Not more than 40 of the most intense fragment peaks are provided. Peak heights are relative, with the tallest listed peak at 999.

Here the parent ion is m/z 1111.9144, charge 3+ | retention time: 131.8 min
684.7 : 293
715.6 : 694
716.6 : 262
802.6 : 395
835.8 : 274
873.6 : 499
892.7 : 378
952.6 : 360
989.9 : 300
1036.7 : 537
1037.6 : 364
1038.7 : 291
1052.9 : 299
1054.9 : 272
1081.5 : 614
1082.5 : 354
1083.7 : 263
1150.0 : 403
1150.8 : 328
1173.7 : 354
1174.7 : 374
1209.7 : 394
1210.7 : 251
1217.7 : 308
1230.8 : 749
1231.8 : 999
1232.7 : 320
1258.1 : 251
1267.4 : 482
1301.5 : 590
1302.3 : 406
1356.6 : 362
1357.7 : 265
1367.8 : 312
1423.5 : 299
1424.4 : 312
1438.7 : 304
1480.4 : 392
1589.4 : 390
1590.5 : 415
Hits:
1. [TMT6plex]-AGTFQAFEQFGQQLLAHGHYASPEIK[TMT6plex]: 99%
PTMs: a TMT 6/10/11-plex tag on the N-terminus and a TMT 6/10/11-plex tag on K26
Formula: C148[13C]8H231N37[15N]2O42
Precursor mass error: -4.0 ppm
Precursor neutral mass: 3332.721 Da
Order taken from the database: A1-F7, E8-Q9, G11-Q13, L14-A16, P23-E24, I25-K26
Explained peaks: y(4) at 715.6, y(5) at 802.6, y(6) at 873.6, y(7) at 1036.7, y(8) at 1173.7, y(9) at 1230.8, y(10) at 1367.8, y(10)++ at 684.7, y(16)++ at 989.9, b(7) at 952.6, b(9) at 1209.7, b(10) at 1356.6, b(13)++ at 835.8, b(17)++ at 1052.9, b(19)++ at 1150.0, b(24)++ at 1423.5, b(18)++ or b(8) at 1081.5, b(21)-H2O++ or b(21)-NH3++ at 1258.1, y(11) or y(23)++ at 1438.7, y(4) M+1 at 716.6, y(7) M+1 at 1037.6, b(9) M+1 at 1210.7, b(10) M+1 at 1357.7

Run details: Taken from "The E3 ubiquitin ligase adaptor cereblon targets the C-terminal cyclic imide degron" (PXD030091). Species in the dataset: Homo sapiens and Bos taurus. Experimental condition: material: eye lens; extract: tryptic peptides, high-pH reversed-phase fraction; fraction: 4. The proteins were cleaved with trypsin. Mass spectrometer: Orbitrap Fusion Lumos. Fragmentation method: CID. Fragment m/z values are accurate only to about 0.5.